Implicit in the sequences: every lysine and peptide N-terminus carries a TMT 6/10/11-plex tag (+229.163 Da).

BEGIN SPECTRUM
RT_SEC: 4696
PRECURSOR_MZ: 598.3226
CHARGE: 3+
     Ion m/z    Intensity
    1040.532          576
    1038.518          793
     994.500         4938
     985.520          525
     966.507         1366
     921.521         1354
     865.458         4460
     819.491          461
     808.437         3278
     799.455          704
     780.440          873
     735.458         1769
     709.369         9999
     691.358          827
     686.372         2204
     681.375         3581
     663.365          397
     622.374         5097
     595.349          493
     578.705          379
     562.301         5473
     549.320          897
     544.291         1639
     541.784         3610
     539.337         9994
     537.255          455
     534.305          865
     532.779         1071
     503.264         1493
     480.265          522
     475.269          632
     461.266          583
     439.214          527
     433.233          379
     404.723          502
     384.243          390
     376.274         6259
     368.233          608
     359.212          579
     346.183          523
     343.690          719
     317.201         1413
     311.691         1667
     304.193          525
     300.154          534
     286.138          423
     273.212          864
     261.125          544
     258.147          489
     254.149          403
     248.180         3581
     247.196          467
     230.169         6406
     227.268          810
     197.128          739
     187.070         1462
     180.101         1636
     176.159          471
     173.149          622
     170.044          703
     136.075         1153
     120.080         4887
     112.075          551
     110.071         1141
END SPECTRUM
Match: STGSFVGELM(ox)YK - 0.99
Modifications: oxidation on M10
Elemental formula: C75[13C]8H131N15[15N]2O24S
Explained intensity: 75%
Bonds covered: 10 of 11
Source protein: Electrogenic aspartate/glutamate antiporter SLC25A13, mitochondrial (SLC25A13, Q9UJS0)
Order not fixed by the main ion series: T2-G3
Assignments: 120.080 = Imm-F, 136.075 = Imm-Y, 187.070 = GE internal, 230.169 = cleaved tag, 261.125 = LM(ox) internal, 286.138 = VGE internal, 300.154 = GEL internal, 311.691 = y3-CH4SO 2+, 317.201 = b1, 343.690 = y3 2+, 376.274 = y1, 475.269 = b3, 534.305 = a4, 539.337 = y2, 544.291 = b4-H2O, 562.301 = b4, 622.374 = y3-CH4SO, 681.375 = a5, 686.372 = y3, 691.358 = b5-H2O, 709.369 = b5, 735.458 = y4-CH4SO, 780.440 = a6, 799.455 = y4, 808.437 = b6, 865.458 = b7, 921.521 = y6-CH4SO, 966.507 = a8, 985.520 = y6, 994.500 = b8

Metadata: This sample is of Homo sapiens origin. The sample: strain: SK-MEL-28; material: melanoma cells. Protein digestion was performed with trypsin. Recorded with HCD fragmentation (instrument: Orbitrap Exploris 480).